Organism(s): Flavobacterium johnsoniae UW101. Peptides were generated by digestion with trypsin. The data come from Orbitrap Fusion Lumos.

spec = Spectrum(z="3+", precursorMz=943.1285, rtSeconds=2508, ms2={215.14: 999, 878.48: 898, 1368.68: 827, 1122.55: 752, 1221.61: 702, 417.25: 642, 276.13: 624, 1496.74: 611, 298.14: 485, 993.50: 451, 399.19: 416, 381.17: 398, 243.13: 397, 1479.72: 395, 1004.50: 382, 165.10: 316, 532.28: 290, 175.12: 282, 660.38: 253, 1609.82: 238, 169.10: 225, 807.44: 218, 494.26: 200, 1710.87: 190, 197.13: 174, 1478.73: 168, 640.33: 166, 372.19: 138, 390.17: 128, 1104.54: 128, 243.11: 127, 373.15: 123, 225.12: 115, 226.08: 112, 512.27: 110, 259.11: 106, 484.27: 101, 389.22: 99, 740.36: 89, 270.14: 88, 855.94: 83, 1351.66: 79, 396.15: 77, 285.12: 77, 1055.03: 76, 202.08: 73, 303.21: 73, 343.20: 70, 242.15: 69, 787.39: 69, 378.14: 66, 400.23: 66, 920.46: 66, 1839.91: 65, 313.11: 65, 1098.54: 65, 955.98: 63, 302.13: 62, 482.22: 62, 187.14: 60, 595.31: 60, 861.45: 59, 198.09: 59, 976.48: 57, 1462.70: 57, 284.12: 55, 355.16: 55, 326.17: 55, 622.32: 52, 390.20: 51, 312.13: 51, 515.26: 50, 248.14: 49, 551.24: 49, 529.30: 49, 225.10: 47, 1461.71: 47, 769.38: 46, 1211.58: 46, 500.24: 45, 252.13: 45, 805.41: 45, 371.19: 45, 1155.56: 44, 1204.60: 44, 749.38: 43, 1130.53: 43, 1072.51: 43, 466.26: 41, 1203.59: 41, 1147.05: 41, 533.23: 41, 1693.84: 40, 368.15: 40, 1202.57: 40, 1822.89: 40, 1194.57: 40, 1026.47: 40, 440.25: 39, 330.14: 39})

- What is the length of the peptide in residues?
  The peptide has 24 residues.

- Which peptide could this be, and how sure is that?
  EIFQNSTPAETIQFVEDAFKDNKR (very strong, 99%)

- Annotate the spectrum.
  169.10 (int PA); 175.12 (y1); 202.08 (int NS); 215.14 (a2); 225.12 (b2-H2O); 242.15 (int IQ); 243.11 (int QN); 243.13 (b2); 248.14 (int FQ-CO); 252.13 (int TPA-H2O); 270.14 (int TPA); 276.13 (int FQ); 284.12 (int AET-H2O); 298.14 (int PAE); 302.13 (int AET); 303.21 (y2); 312.13 (int QNS-H2O); 330.14 (int QNS); 343.20 (int TIQ); 372.19 (b3-H2O); 389.22 (int IFQ); 390.17 (int FQN); 390.20 (b3); 399.19 (int TPAE); 400.23 (y3-NH3); 417.25 (y3); 512.27 (int PAETI); 515.26 (y4-NH3); 532.28 (y4); 640.33 (int PAETIQ); 660.38 (y5); 740.36 (y12-NH3^2); 805.41 (y13^2); 807.44 (y6); 855.94 (y14^2); 861.45 (y7-NH3); 878.48 (y7); 920.46 (y15^2); 955.98 (y16^2); 976.48 (y8-NH3); 993.50 (y8); 1004.50 (y17^2); 1055.03 (y18^2); 1098.54 (y19^2); 1104.54 (y9-H2O); 1122.55 (y9); 1147.05 (y20-NH3^2); 1155.56 (y20^2); 1204.60 (y10-NH3); 1221.61 (y10); 1351.66 (y11-NH3); 1368.68 (y11); 1478.73 (y12-H2O); 1479.72 (y12-NH3); 1496.74 (y12); 1609.82 (y13); 1693.84 (y14-NH3); 1710.87 (y14); 1822.89 (y15-NH3); 1839.91 (y15)

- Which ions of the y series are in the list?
  y1, y2, y3, y4, y5, y6, y7, y8, y9, y10, y11, y12, y13, y14, y15, y16, y17, y18, y19 and y20.

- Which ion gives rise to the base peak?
  The ion observed at m/z 215.14 is a2. It represents the first 2 residues (EI), charge 1+, minus CO.